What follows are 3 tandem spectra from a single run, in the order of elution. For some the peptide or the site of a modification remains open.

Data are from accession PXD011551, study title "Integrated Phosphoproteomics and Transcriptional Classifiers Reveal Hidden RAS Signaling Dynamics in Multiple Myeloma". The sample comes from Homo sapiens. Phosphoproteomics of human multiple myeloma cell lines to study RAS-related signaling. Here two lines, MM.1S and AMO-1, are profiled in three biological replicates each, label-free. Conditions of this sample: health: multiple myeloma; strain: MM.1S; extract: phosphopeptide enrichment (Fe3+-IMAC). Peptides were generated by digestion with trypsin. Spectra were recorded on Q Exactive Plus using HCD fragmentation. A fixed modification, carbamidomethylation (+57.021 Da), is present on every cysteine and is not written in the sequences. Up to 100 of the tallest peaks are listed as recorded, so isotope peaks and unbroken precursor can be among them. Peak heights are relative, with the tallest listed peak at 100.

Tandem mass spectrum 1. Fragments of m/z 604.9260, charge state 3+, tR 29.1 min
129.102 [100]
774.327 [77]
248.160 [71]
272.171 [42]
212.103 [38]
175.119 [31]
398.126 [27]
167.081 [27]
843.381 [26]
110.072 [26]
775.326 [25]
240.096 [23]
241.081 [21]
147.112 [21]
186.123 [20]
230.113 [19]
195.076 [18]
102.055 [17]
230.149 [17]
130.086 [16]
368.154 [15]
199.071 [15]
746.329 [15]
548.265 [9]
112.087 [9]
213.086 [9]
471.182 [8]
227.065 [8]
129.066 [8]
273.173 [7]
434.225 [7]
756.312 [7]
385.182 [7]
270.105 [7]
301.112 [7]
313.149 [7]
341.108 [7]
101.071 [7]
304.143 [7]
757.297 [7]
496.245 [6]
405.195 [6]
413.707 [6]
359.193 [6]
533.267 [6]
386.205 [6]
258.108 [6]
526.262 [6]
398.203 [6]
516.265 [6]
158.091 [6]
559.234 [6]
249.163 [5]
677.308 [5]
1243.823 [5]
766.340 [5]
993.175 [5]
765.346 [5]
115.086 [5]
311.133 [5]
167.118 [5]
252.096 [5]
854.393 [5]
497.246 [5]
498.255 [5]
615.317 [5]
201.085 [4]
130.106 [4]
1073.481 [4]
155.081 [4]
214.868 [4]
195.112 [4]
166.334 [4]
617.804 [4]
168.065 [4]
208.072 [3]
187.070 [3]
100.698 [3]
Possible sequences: {"QEAGKEGTAPS[+79.9663]ENGETK": "very high"}
Order not shown by the fragments: Q1-E2, A3-A9, P10-S11, G14-E15
Fragment matches: 147.112 = y1, 248.160 = y2, 434.225 = y4, 548.265 = y5, 677.308 = y6, 471.182 = y8^2, 258.108 = b2, 129.102 = y1-H2O, 130.086 = y1-NH3, 230.149 = y2-H2O, 359.193 = y3-H2O, 746.329 = y7-H3PO4, 843.381 = y8-H3PO4, 240.096 = b2-H2O, 241.081 = b2-NH3, 311.133 = b3-H2O, 368.154 = b4-H2O, 313.149 = b6-H2O^2, 854.393 = b9-H2O, 101.071 = a1, 230.113 = a2, 301.112 = ENG internal, 386.205 = EAGK internal, 102.055 = immonium E, 130.106 = y1-H2O 13C, 249.163 = y2 13C

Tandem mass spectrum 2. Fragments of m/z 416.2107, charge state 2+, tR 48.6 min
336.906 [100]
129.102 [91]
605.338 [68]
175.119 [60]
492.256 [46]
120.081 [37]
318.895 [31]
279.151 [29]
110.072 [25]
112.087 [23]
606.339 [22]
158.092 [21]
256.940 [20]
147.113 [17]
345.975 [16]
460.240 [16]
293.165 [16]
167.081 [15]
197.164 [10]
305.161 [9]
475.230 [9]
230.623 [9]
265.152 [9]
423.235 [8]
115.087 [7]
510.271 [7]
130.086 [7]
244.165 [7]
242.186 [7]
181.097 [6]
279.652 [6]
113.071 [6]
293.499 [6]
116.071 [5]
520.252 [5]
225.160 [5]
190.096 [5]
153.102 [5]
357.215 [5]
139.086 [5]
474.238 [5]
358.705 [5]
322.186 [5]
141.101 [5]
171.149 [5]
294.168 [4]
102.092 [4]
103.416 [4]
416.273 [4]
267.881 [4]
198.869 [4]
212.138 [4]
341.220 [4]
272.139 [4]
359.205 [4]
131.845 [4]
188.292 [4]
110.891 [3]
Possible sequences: none found

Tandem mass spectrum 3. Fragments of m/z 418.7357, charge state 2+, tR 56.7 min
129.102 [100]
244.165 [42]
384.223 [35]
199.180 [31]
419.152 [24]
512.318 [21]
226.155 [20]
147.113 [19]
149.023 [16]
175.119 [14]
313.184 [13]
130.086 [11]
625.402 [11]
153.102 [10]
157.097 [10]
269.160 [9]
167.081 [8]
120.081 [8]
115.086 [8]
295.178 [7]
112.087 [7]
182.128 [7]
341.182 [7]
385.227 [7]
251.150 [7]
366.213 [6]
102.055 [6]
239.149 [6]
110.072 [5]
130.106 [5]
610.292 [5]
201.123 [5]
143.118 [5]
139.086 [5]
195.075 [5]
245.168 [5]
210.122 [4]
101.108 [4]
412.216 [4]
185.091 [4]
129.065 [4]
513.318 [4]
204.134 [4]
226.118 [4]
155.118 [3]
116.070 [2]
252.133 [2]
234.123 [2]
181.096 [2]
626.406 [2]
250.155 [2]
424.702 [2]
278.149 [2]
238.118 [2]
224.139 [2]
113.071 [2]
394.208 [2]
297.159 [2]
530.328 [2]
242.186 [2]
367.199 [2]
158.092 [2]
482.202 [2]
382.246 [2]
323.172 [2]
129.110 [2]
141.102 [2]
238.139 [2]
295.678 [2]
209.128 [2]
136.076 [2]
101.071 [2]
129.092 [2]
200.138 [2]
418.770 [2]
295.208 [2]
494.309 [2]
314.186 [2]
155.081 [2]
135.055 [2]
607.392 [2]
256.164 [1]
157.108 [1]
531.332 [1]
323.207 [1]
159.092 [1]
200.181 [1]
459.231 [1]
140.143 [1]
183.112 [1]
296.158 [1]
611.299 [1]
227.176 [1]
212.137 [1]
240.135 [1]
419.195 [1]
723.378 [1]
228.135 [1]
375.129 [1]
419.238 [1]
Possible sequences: {"KAILS[+79.9663]PK": "low"}
Fragment matches: 147.113 = y1, 244.165 = y2, 200.138 = b2, 297.159 = b5^2, 129.102 = y1-H2O, 130.086 = y1-NH3, 226.155 = y2-H2O, 313.184 = y3-H3PO4, 182.128 = b2-H2O, 183.112 = b2-NH3, 295.208 = b3-H2O, 101.108 = a1, 130.106 = y1-H2O 13C, 245.168 = y2 13C, 314.186 = y3-H3PO4 13C